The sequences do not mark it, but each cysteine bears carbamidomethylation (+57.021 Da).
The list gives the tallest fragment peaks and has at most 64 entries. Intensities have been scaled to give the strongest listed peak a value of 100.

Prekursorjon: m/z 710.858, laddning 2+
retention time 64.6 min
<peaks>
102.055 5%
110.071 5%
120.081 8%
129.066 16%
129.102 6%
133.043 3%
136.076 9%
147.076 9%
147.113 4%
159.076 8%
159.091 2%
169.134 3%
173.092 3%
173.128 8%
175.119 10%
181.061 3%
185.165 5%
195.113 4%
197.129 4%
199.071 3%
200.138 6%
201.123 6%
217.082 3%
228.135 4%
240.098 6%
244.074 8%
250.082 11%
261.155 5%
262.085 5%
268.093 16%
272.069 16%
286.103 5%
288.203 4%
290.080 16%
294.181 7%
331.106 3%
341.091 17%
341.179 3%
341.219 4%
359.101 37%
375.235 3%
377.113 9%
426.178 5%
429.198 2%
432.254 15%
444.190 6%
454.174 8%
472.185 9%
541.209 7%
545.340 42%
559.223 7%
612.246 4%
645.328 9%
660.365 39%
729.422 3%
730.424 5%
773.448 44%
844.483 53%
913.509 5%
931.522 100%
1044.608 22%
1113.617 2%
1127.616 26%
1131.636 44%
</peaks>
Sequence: ECSLSALDLGSLR
Estimated probability: 99%
Elemental formula: C58H101N17O22S | Theoretical neutral mass: 1419.7028 Da | Cleavages seen: 11 of 12 | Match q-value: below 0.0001 | From protein: BTB domain-containing protein (SMACR_05744, A0A8S8ZND8) | Protein's organism: Sordaria macrospora | Order taken from the database: E1-C2
Fragment annotation:
y9: 931.52
y8: 844.48
y7: 773.45
y11: 1131.64
y5: 545.34
y6: 660.37
b3-H2O: 359.10
y10: 1044.61
b2: 290.08
b2-H2O: 272.07
y4: 432.25
y1: 175.12
b3: 377.11
b4-H2O: 472.19
internal-SL-CO: 173.13
internal-SA: 159.08
b5-H2O: 559.22
internal-SL: 201.12
a1: 102.06
a2: 262.09
y9-H2O: 913.51
y2: 288.20
imm. C(cam): 133.04
y3: 375.24
y11-H2O: 1113.62

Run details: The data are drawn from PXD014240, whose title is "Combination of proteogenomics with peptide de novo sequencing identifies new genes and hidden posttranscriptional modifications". The sample was obtained from Sordaria macrospora. Sample details: strain: R19027 (wild type); genotype: wild type; genome: PRJNA391581; material: mycelium; time: 7 days; medium: BMM liquid medium; method: trypsin digestion, pH 8. Protease for the digest: trypsin.